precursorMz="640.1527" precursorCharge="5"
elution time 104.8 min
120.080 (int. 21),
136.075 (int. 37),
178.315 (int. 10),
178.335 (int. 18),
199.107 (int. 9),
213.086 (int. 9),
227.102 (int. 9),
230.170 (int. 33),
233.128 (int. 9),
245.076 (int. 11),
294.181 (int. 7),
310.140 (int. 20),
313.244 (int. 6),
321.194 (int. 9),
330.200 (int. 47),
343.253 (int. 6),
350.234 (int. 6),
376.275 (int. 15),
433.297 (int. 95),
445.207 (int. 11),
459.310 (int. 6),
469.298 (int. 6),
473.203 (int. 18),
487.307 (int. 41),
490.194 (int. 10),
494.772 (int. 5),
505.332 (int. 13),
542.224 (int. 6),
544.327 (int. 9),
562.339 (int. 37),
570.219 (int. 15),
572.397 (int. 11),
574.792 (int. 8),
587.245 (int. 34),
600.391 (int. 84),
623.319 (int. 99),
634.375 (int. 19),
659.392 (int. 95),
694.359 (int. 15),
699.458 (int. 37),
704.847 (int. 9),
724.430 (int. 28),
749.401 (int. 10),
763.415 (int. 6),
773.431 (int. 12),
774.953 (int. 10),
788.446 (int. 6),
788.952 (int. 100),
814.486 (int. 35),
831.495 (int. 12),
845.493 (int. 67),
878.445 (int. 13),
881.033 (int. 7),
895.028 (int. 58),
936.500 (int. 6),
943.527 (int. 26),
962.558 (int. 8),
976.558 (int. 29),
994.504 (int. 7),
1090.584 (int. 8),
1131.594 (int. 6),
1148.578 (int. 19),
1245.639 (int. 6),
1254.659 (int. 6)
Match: (tmt)-LGSLVDEFK(tmt)ELVYPPDYNPEGK(tmt)
ID confidence: near certain, 99%
Other candidates: none
Mods: a TMT 6/10/11-plex tag on the N-terminus, a TMT 6/10/11-plex tag on K9 and a TMT 6/10/11-plex tag on K22 | Molecular formula: C140[13C]12H233N28[15N]3O43 | Calculated monoisotopic mass: 3195.7312 Da | Mass error: -1.3 ppm | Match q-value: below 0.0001 | Protein match: X-ray repair cross-complementing protein 6 (XRCC6, P12956) | Protein positions: 518-539 | Neutral mass: 3195.727 Da
Marked peaks: y1 at 376.275 | y2 at 433.297 | y3 at 562.339 | y4 at 659.392 | y4 2+ at 330.200 | y5 at 773.431 | y6 at 936.500 | y8 at 1148.578 | y8 2+ at 574.792 | y9 at 1245.639 | y9 2+ at 623.319 | y10 2+ at 704.847 | b1 at 343.253 | b3 at 487.307 | b4 at 600.391 | b5 at 699.458 | b6 at 814.486 | b7 at 943.527 | b9 2+ at 724.430 | b10 2+ at 788.952 | b11 2+ at 845.493 | b12 2+ at 895.028 | b13 2+ at 976.558 | y3-H2O at 544.327 | y4-H2O 2+ at 321.194 | b3-H2O at 469.298 | a3 at 459.310 | a4 at 572.397 | PE-CO internal at 199.107 | PD internal at 213.086 | PE internal at 227.102 | DE internal at 245.076 | PPD internal at 310.140 | YPPD internal at 473.203 | PDYN internal at 490.194 | FK(tmt) internal at 505.332 | PPDYN internal at 587.245 | EFK(tmt) internal at 634.375 | DEFK(tmt) internal at 749.401 | EFK(tmt)E internal at 763.415 | imm(F) at 120.080 | imm(Y) at 136.075 | intact tag at 230.170

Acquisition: Sampled organism(s): Homo sapiens. Conditions of this sample: material: cultured cells. Peptides were produced with trypsin as the protease. Data were collected with HCD fragmentation on Orbitrap Fusion Lumos.